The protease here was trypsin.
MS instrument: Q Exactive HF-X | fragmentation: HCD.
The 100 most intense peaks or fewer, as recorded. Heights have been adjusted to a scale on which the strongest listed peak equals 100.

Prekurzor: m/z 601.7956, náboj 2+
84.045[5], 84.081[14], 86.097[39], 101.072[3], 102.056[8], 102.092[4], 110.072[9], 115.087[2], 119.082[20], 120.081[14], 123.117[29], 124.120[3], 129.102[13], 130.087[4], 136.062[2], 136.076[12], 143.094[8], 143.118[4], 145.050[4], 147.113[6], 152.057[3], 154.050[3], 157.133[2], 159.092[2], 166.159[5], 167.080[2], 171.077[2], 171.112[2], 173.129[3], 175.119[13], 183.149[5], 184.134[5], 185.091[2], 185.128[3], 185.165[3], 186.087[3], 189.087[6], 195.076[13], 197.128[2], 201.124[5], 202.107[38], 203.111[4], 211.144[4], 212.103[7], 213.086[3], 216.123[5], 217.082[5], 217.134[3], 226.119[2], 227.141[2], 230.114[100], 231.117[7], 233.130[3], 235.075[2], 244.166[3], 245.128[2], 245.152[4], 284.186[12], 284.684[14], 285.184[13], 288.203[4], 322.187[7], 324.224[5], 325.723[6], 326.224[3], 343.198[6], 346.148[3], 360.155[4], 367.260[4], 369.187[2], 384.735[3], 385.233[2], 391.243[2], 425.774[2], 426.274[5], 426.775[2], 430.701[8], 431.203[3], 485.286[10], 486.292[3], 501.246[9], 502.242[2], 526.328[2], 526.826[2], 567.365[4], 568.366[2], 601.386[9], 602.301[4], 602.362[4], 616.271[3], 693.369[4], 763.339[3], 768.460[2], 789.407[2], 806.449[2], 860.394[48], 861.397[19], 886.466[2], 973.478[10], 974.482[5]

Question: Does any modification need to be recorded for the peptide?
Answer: Nope.

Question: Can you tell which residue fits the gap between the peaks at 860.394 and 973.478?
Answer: With a residue mass of 113.084, leucine or isoleucine (L/I) matches the gap of 113.084.

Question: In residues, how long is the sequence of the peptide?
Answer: Peptide length = 9 residues.

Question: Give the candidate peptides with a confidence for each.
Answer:
* TQIPFDYYR - 0.99

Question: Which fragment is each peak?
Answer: imm. Q-17 (84.05), imm. L/I (86.10), imm. Q (101.07), imm. F (120.08), imm. Y (136.08), y1 (175.12), internal IP-28 (183.15), internal IP (211.14), b2-18 (212.10), b2-17 (213.09), internal PF-28 (217.13), b2 (230.11), b2 M+1 (231.12), internal PF (245.13), b3 (343.20), internal PFD (360.16), y6^2 (430.70), y6^2 M+1 (431.20), y3 (501.25), y4 (616.27), y5 (763.34), y6 (860.39), y6 M+1 (861.40), y7 (973.48), y7 M+1 (974.48)

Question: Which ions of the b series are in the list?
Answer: b2 and b3.

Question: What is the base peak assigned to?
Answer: Ion b2 is the peak at m/z 230.114: the first 2 residues (TQ), charge 1+.

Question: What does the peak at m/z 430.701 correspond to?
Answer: m/z 430.701: y6^2, the last 6 residues (PFDYYR), charge 2+.

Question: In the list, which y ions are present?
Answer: y1, y3, y4, y5, y6 and y7.